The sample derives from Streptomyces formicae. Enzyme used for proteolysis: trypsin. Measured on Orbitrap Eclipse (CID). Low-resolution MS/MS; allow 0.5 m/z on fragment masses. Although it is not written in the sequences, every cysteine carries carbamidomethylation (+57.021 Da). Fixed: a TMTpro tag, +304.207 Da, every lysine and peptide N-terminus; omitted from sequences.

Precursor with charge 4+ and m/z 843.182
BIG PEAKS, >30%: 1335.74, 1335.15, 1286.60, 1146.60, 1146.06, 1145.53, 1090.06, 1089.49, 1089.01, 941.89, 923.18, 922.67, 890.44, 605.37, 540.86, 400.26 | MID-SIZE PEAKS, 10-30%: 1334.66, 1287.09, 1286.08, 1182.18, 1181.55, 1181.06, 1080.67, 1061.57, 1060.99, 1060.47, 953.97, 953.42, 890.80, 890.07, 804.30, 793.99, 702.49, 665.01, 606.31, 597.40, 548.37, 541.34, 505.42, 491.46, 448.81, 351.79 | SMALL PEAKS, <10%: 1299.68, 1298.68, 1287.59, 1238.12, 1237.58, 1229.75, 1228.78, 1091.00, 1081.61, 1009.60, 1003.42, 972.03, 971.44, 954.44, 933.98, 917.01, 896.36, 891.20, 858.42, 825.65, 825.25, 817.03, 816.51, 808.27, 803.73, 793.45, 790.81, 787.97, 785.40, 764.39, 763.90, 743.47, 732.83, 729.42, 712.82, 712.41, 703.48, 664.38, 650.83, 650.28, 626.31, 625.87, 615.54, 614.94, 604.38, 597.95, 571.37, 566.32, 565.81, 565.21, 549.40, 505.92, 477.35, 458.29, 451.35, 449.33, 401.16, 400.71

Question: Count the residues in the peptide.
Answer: Its length is 29 residues.

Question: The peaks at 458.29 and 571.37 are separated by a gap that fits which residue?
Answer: The gap equals 113.08 and corresponds to leucine or isoleucine (L/I), which has a residue mass of 113.08.

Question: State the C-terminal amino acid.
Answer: Residue: arginine (R).

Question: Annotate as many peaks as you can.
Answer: 458.29: y3; 571.37: y4; 743.47: y6; 858.42: y7; 953.42: y16 2+; 1003.42: y17 2+; 1060.47: y18 2+; 1089.49: y19 2+; 1145.53: y20 2+; 1181.55: y21 2+; 1237.58: y22 2+; 1286.60: y23 2+; 1335.15: y24 2+; 890.44: y24 3+; 922.67: y25 3+; 941.89: y26 3+; 477.35: b2; 548.37: b3; 605.37: b4; 702.49: b5; 1009.60: b8; 505.42: b8 2+; 1080.67: b9; 449.33: a2; 549.40: b3 13C; 606.31: b4 13C; 703.48: b5 13C; 1081.61: b9 13C

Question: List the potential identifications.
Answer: TAAGPPPLAIGDVDLADNDRFTDGDLPWR - 0.99